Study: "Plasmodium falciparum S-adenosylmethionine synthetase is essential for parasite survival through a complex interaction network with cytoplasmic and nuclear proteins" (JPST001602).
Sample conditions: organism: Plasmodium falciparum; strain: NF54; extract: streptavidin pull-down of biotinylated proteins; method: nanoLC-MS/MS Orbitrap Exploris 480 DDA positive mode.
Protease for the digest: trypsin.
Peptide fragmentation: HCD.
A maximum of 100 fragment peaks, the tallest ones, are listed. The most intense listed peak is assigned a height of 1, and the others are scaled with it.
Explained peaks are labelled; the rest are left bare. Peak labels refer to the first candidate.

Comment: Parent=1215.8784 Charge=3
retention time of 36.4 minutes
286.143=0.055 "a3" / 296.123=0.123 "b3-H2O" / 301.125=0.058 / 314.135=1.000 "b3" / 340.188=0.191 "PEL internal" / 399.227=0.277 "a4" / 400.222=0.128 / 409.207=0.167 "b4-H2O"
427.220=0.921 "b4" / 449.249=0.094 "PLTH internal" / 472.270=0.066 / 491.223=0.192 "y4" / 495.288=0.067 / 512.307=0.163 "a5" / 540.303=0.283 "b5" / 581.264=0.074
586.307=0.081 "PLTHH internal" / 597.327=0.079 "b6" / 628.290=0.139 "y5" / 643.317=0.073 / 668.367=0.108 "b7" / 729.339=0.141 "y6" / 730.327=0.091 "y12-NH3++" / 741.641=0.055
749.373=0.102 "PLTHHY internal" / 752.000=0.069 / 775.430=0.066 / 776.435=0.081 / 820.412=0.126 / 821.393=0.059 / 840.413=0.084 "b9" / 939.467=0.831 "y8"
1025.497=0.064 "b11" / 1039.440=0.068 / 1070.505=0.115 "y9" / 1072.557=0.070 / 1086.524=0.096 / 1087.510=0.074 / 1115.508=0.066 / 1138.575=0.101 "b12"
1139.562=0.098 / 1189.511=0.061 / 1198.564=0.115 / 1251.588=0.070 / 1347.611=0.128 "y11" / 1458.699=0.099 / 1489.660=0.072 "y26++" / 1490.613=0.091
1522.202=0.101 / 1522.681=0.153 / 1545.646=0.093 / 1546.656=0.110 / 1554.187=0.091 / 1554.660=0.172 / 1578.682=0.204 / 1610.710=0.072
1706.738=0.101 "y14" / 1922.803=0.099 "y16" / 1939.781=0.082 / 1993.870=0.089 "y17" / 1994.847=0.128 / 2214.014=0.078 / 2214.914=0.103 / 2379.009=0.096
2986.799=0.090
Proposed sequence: SPELIGAGDQGIM(ox)FGYATDETENYMPLTHHYAT (99%)
Mods: oxidation on M13
Formula: C160H233N39O55S2
Explained intensity: 63%
Backbone bonds with an ion: 17 of 32
Observed mass: 3644.613 Da
Cleavage: one end was not made by the enzyme
Order not fixed by the main ion series: S1-E3, G8-D9, Q10-G11, M13-Y16, T18-D19, E20-E22, N23-Y24, P26-L27, H30-T33